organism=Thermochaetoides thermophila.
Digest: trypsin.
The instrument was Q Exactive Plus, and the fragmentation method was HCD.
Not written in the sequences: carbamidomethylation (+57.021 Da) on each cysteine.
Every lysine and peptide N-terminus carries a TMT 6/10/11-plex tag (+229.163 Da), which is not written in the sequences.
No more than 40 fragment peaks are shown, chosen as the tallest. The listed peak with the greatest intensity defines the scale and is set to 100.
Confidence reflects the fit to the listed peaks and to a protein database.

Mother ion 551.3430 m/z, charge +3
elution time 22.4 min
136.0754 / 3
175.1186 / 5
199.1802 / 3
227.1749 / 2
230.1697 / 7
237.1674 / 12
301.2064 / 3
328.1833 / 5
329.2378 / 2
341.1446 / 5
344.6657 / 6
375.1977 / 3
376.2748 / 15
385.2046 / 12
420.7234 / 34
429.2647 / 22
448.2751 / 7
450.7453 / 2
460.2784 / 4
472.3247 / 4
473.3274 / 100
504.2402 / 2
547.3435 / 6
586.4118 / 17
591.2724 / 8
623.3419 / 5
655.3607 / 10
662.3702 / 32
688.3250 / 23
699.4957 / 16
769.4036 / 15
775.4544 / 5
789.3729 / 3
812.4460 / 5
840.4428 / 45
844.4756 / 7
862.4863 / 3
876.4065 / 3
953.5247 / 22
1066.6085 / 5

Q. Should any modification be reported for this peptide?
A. None to report.

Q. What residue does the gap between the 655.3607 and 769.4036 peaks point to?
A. Between the peaks lies a gap of 114.0429, matching asparagine (N), for which the residue mass is 114.0429.

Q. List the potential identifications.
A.
1. AQPENAIILPK (prob. 0.99)

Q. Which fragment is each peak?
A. 199.1802 (internal II-CO), 227.1749 (internal II), 230.1697 (cleaved tag), 237.1674 (y2²⁺), 301.2064 (b1), 341.1446 (internal PEN), 376.2748 (y1), 429.2647 (b2), 473.3274 (y2), 586.4118 (y3), 655.3607 (b4), 699.4957 (y4), 769.4036 (b5), 812.4460 (a6), 840.4428 (b6), 953.5247 (b7), 1066.6085 (b8)

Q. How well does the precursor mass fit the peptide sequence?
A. By calculation the m/z is 551.3431, which means an error of -0.2 ppm.

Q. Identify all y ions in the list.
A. y1, y2, y3 and y4.